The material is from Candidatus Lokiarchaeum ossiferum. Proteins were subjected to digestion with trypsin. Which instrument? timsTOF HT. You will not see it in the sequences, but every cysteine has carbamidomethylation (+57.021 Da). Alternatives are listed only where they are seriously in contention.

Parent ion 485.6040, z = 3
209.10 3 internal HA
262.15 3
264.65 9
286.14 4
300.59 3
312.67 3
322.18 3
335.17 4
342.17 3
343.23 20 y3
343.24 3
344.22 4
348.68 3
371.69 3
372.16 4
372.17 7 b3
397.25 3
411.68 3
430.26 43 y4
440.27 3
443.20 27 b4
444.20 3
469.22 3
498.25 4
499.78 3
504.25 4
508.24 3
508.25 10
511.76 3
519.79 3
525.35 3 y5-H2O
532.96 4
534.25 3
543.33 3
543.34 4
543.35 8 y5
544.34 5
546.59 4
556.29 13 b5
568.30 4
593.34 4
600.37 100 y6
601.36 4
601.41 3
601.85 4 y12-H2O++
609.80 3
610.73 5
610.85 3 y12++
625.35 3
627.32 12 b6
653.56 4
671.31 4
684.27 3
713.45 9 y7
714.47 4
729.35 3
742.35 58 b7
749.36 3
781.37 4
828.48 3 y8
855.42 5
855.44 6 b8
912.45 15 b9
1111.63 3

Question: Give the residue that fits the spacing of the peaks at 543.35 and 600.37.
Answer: The separation is 57.02, consistent with glycine (G) at residue mass 57.02.

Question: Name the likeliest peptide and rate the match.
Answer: AYHAIADLGISPVK (prob. 0.99)